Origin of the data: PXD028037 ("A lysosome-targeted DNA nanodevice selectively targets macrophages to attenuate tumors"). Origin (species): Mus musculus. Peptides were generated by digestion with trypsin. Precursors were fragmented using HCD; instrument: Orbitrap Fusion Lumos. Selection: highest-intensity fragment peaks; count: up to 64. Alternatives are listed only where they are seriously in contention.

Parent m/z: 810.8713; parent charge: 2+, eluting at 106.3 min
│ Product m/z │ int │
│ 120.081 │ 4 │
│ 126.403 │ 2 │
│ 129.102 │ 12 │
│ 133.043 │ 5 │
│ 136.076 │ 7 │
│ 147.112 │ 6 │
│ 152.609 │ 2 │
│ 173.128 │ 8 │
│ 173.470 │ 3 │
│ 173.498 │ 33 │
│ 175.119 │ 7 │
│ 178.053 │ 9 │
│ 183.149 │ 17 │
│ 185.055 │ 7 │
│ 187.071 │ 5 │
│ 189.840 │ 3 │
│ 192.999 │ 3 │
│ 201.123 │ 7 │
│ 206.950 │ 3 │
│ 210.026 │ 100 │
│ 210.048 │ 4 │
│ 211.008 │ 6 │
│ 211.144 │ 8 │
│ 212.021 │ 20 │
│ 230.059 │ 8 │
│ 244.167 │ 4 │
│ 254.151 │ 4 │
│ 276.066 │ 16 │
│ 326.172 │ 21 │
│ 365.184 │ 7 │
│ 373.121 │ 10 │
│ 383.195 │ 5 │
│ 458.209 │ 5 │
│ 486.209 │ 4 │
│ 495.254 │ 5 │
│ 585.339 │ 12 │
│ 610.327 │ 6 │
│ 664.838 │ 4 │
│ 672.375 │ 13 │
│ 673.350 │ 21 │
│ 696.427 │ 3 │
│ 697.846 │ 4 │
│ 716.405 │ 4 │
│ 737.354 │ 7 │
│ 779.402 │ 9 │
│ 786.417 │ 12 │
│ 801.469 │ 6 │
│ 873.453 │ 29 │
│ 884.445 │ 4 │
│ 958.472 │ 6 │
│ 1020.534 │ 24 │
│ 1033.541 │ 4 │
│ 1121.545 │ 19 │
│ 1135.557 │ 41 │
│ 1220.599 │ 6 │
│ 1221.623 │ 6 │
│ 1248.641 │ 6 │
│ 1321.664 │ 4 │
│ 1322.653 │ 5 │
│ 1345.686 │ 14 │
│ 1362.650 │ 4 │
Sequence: C(+57.02)DPIDFSNSPEALR
Estimated confidence: 99%
Alternative assignments: none close
Modified residues: carbamidomethylation on C1
Elemental formula: C68H105N19O25S
Monoisotopic mass: 1619.7250 Da
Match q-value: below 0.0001
Protein's organism: Mus musculus
Residues the ladder does not order: C1-D2, P10-L13
Annotated peaks:
| m/z | ion |
|---|---|
| 1135.56 | y10+ |
| 873.45 | y8+ |
| 1020.53 | y9+ |
| 673.35 | y12++ |
| 326.17 | internal DPI |
| 276.07 | b2+ |
| 1345.69 | y12+ |
| 672.38 | y6+ |
| 585.34 | y5+ |
| 786.42 | y7+ |
| 373.12 | b3+ |
| 175.12 | y1+ |
| 1248.64 | y11+ |
| 133.04 | a1+ |
| 458.21 | a4+ |
| 486.21 | b4+ |
| 664.84 | y12-NH3++ |
| 120.08 | immonium F |